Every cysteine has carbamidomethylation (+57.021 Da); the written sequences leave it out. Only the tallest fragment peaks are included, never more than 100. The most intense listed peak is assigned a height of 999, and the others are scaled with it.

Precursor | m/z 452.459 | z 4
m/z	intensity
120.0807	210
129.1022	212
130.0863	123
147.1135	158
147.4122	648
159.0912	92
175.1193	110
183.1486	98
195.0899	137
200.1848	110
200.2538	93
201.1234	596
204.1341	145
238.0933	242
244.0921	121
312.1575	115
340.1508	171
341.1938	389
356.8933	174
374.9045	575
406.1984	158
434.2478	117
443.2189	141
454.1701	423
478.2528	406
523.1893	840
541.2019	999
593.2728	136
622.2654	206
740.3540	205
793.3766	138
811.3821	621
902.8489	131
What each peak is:
147.1135: y1 +K
204.1341: y2 +G
341.1938: y3 +H
478.2528: y4 +H
593.2728: y5 +D
740.3540: y6 +F
811.3821: y7 +A
406.1984: y7^2+
238.0933: b2 +(+43.01)-GH
454.1701: b4 +TD
541.2019: b5 +S
129.1022: y1-H2O
130.0863: y1-NH3
793.3766: y7-H2O
523.1893: b5-H2O
622.2654: b6-H2O
195.0899: HG internal
244.0921: QD internal
120.0807: imm(F)
Peptide call: (+43.01)-GHTDSVQDIAFDHHGK
Confidence in the match: 90%
Modified residues: carbamylation on the N-terminus | Elemental formula: C76H111N25O27 | Theoretical neutral mass: 1805.8081 Da | Share of listed intensity explained: 65% | Bond coverage: 10 of 15 | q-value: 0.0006 | Precursor neutral mass: 1805.807 Da

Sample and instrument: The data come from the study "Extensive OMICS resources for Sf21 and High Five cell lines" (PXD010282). Species in the dataset: Spodoptera frugiperda and Trichoplusia ni. Recorded for this sample: strain: High Five; material: cells; extract: tryptic peptides, high pH reversed-phase prefractionated; method: MaxQuant Andromeda peak list, HCD FTMS. Protein cleavage by trypsin. Fragment m/z values are singly charged equivalents where a charge could be assigned, and as recorded otherwise.